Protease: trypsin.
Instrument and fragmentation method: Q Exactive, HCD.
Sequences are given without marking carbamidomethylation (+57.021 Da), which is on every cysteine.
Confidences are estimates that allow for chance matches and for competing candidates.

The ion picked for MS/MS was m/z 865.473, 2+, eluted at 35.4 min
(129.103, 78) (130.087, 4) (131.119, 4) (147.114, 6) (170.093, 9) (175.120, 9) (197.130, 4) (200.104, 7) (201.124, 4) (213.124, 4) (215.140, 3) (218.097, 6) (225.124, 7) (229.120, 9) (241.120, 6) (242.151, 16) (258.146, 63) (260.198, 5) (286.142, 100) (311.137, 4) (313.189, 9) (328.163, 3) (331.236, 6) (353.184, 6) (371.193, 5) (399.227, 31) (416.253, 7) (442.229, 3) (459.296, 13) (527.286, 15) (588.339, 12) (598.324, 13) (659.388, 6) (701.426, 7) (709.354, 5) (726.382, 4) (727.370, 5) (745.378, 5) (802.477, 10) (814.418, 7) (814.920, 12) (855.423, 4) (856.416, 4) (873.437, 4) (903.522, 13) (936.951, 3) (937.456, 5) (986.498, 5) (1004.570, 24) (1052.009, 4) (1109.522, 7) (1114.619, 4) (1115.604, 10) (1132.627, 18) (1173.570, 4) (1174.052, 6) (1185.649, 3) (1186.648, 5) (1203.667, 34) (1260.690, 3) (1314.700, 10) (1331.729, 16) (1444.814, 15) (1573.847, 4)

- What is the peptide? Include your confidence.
  VEGLQAQALYPWRAK (confidence 90%)

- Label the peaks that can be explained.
  286.142 (b3); 129.103 (y1-H2O); 258.146 (a3); 1203.667 (y10); 399.227 (b4); 1004.570 (y8); 1132.627 (y9); 242.151 (internal-LQ); 1331.729 (y11); 527.286 (b5); 1444.814 (y12); 598.324 (b6); 1115.604 (y9-NH3); 1314.700 (y11-NH3); 313.189 (internal-LQA); 229.120 (b2); 200.104 (internal-QA); 147.114 (y1); 709.354 (b7-NH3); 1186.648 (y10-NH3); 201.124 (a2); 130.087 (y1-NH3); 726.382 (b7); 328.163 (internal-QAQ)

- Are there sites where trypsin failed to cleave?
  No cut occurred after R13, so the count is 1.

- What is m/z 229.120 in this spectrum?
  The peak at m/z 229.120 is b2: the first 2 residues (VE), charge 1+.

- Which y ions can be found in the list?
  y1, y8, y9, y10, y11 and y12.

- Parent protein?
  Intersectin-1 (ITSN1, Q15811), residues 913 to 927.